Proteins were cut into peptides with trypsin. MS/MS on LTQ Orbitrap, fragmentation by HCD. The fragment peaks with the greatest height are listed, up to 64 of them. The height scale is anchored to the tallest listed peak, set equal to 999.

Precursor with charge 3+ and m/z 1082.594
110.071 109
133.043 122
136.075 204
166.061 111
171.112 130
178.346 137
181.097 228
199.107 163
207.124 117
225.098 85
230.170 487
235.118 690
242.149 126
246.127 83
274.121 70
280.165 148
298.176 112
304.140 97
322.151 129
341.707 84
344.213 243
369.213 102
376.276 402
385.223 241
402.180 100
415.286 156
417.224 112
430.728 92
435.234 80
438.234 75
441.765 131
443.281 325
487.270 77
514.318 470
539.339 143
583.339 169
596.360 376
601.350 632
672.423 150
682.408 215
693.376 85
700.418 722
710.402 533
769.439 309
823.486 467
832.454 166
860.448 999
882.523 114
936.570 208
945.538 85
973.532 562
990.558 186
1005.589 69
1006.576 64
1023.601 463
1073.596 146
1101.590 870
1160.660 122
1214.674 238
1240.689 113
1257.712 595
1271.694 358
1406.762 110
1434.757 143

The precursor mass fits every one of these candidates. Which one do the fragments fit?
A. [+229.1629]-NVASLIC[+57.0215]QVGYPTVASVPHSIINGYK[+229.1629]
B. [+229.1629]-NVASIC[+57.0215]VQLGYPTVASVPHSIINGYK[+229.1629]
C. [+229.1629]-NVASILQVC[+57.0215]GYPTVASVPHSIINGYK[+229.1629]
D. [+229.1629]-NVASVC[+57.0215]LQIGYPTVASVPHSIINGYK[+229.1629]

D, which is [+229.1629]-NVASVC[+57.0215]LQIGYPTVASVPHSIINGYK[+229.1629]. b and y ions that find a matching peak: 16 for A, 18 for B, 16 for C and 20 for D.

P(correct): 99%
Peak labels:
860.448 → b6
1101.590 → b8
700.418 → b5
235.118 → int(PH)
601.350 → b4
1257.712 → y9
973.532 → b7
710.402 → y4
230.170 → whole tag
514.318 → b3
823.486 → y5
1023.601 → y7
376.276 → y1
596.360 → y3
1271.694 → b10
443.281 → b2
344.213 → b1
1214.674 → b9
181.097 → int(PT-H2O)
682.408 → b5-H2O
936.570 → y6
136.075 → imm Y
583.339 → b4-H2O
832.454 → a6
199.107 → int(PT)
415.286 → a2
672.423 → a5
280.165 → int(PTV-H2O)
1073.596 → a8
1434.757 → b11
539.339 → y2
171.112 → int(VA)
322.151 → int(PHS)
242.149 → int(LQ)
1160.660 → y8
133.043 → imm C(cam)
207.124 → int(PH-CO)
1240.689 → y9-NH3
298.176 → int(PTV)
1406.762 → a11
110.071 → imm H
369.213 → int(PTVA)
402.180 → int(C[+57.0215]LQ)
304.140 → int(PHS-H2O)
693.376 → y4-NH3
225.098 → int(HS)
945.538 → a7
246.127 → int(C[+57.0215]L-CO)
435.234 → int(PHSI)
274.121 → int(C[+57.0215]L)
1005.589 → y7-H2O
1006.576 → y7-NH3